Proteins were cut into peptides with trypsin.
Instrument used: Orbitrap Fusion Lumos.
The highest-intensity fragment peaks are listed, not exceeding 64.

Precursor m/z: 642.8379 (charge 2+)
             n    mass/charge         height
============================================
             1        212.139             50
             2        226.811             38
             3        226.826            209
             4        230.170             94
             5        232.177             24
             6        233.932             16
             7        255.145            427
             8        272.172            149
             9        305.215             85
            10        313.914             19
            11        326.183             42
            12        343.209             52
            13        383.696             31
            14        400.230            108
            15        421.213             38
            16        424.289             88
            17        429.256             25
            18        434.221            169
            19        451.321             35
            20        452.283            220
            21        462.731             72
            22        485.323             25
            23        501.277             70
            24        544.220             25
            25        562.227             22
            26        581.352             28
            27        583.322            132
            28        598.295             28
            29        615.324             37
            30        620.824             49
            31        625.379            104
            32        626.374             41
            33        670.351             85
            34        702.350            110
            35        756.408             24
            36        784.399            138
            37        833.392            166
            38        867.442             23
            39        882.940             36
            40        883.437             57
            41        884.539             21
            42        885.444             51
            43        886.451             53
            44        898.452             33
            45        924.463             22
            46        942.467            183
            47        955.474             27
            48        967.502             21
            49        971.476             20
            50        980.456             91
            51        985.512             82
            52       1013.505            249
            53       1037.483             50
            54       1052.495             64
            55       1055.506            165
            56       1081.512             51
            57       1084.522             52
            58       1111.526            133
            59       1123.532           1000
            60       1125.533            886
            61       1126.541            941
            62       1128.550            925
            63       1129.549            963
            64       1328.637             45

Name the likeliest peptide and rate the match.
[TMTpro]-FMSNTGAPR, probability 99%

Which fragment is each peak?
y2-NH3 = 255.15; b7 = 1013.51; b1 = 452.28; b6 = 942.47; y8 = 833.39; y2 = 272.17; b4 = 784.40; b2 = 583.32; y7 = 702.35; y4 = 400.23; a1 = 424.29; intact tag = 305.22; b3 = 670.35; a7 = 985.51; y5 = 501.28; b5 iso1 = 886.45; y3 = 343.21; b5 = 885.44; y3-NH3 = 326.18; y6 = 615.32; y6-NH3 = 598.30; a4 = 756.41; b5-H2O = 867.44; b6-H2O = 924.46

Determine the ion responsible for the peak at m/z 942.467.
That peak, m/z 942.467, is b6: the first 6 residues (FMSNTG), charge 1+.

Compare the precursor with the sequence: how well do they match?
m/z calculated: 642.8381. Resulting error: -0.3 ppm.